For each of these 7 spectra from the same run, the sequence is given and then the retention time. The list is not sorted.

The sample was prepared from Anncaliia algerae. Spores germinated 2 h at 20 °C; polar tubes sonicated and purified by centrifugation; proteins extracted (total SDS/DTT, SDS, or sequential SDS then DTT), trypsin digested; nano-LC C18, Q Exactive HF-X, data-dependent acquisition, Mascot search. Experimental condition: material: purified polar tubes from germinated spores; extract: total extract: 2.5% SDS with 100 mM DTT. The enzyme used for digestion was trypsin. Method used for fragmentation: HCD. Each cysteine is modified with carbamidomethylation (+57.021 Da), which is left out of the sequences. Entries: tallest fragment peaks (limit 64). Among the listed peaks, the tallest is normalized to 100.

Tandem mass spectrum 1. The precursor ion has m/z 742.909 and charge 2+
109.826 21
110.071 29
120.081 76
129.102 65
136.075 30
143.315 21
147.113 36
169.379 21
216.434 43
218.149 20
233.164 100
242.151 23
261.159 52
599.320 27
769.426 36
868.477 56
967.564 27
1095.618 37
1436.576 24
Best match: IFEGAVVAVSHDIK
Probability: 99%
Alternative assignments: nothing close
Ions assigned:
ion	m/z
imm(H)	110.071
imm(F)	120.081
y1-H2O	129.102
y1	147.113
a2	233.164
b2	261.159
y5	599.320
y7	769.426
y8	868.477
y9	967.564
y11	1095.618
Retention time: 27.7 min

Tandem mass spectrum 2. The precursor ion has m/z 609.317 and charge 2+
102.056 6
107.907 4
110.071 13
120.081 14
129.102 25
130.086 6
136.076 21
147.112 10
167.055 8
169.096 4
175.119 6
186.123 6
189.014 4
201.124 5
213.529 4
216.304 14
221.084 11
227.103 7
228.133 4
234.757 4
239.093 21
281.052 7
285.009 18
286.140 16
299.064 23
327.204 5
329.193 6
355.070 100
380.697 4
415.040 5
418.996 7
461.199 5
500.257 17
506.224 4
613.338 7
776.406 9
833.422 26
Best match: GDIVGYIGNPGR
Probability: 99%
Alternative assignments: nothing close
Ions assigned:
ion	m/z
imm(Y)	136.076
y1	175.119
b3	286.140
y3	329.193
y5	500.257
y6	613.338
y7	776.406
y8	833.422
Retention time: 24.7 min

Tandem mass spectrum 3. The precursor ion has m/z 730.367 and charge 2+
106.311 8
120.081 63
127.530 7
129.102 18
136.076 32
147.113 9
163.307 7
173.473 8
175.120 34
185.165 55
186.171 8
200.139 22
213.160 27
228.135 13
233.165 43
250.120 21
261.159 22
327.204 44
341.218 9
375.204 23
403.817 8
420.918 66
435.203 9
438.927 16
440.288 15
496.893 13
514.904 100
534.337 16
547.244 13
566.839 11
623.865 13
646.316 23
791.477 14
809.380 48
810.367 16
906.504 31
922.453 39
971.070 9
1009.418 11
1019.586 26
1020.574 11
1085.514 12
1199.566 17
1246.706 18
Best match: LFNYLYVENER
Probability: 99%
Alternative assignments: nothing close
Ions assigned:
ion	m/z
imm(F)	120.081
imm(Y)	136.076
y1	175.120
a2	233.165
b2	261.159
b3	375.204
y4	547.244
y5	646.316
y6	809.380
y7	922.453
y8	1085.514
y9	1199.566
Retention time: 31.5 min

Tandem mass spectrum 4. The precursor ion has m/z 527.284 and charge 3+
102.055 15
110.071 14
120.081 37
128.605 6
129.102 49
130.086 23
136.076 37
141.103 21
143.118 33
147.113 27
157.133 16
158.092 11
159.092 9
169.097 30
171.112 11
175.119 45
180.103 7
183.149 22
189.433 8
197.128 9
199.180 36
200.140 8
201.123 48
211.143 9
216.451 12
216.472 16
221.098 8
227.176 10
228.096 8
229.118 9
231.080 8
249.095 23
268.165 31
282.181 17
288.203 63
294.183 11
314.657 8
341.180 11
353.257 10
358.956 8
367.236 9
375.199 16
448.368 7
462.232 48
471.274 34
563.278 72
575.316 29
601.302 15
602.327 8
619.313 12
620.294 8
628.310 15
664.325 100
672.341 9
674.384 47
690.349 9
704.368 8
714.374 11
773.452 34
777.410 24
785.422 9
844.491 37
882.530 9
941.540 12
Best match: LLM(+15.99)TSGIALTTSAER
Probability: 98%
Alternative assignments: nothing close
Ions assigned:
ion	m/z
imm(E)	102.055
y1-NH3	158.092
y1	175.119
a2	199.180
b2	227.176
y3	375.199
y4	462.232
y5	563.278
b6-H2O	601.302
b6	619.313
y6	664.325
y7	777.410
b8-H2O	785.422
Retention time: 25.3 min

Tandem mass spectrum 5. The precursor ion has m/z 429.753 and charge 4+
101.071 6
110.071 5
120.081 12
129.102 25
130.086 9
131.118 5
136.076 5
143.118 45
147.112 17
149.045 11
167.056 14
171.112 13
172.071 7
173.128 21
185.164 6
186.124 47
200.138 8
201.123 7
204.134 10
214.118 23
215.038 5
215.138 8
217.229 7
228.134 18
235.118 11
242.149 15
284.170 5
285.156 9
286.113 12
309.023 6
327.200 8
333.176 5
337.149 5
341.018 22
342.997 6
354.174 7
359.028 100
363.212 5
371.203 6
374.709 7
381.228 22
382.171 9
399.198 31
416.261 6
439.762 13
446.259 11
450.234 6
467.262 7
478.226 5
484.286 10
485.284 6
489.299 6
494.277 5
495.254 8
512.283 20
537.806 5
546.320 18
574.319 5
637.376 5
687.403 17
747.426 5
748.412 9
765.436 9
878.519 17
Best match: INGNILNVIQQKPHK
Probability: 99%
Alternative assignments: nothing close
Ions assigned:
ion	m/z
imm(Q)	101.071
imm(H)	110.071
y1-H2O	129.102
y1-NH3	130.086
y1	147.112
a2	200.138
b2	228.134
y2	284.170
b3	285.156
int(NGN)	286.113
int(LNV)	327.200
y3-H2O	363.212
a4	371.203
y6-NH3(2+)	374.709
y3	381.228
b4-NH3	382.171
b4	399.198
y7(2+)	439.762
a5	484.286
y8(2+)	489.299
b5-H2O	494.277
b5-NH3	495.254
b5	512.283
y9-NH3(2+)	537.806
y9(2+)	546.320
y5	637.376
y6-NH3	748.412
y6	765.436
y7	878.519
Retention time: 21.6 min

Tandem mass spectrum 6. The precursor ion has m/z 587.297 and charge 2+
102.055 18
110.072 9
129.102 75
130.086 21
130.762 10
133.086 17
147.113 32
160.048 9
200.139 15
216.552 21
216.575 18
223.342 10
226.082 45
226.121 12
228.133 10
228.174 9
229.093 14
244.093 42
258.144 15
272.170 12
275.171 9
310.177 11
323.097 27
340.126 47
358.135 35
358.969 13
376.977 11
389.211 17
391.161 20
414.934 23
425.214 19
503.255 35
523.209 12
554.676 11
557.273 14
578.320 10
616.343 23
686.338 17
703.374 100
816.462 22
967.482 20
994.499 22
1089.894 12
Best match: ENNISLNNQK
Probability: 99%
Alternative assignments: nothing close
Ions assigned:
ion	m/z
a1	102.055
y1-H2O	129.102
y1-NH3	130.086
y1	147.113
int(NI-CO)	200.139
b2-H2O	226.082
int(NI)	228.133
int(NN)	229.093
b2	244.093
y2-NH3	258.144
y2	275.171
b3-H2O	340.126
b3	358.135
y3	389.211
y4	503.255
y5	616.343
y6-NH3	686.338
y6	703.374
y7	816.462
Retention time: 11.0 min

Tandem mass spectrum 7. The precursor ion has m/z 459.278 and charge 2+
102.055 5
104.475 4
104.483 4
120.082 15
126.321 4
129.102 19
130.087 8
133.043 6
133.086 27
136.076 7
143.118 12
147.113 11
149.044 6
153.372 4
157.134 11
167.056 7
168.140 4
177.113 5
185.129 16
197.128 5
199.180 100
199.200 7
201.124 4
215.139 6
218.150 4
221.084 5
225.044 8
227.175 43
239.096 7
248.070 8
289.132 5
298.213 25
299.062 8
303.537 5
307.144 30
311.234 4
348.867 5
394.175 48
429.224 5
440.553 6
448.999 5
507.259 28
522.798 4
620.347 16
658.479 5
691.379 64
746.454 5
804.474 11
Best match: LLALLSCK
Probability: 99%
Alternative assignments: nothing close
Ions assigned:
ion	m/z
y1-H2O	129.102
y1-NH3	130.087
imm(C(cam))	133.043
y1	147.113
int(LA-CO)	157.134
int(LA)	185.129
a2	199.180
int(LS)	201.124
b2	227.175
int(SC)	248.070
y2-H2O	289.132
b3	298.213
y2	307.144
y3	394.175
y4	507.259
y5	620.347
y6	691.379
y7	804.474
Retention time: 27.3 min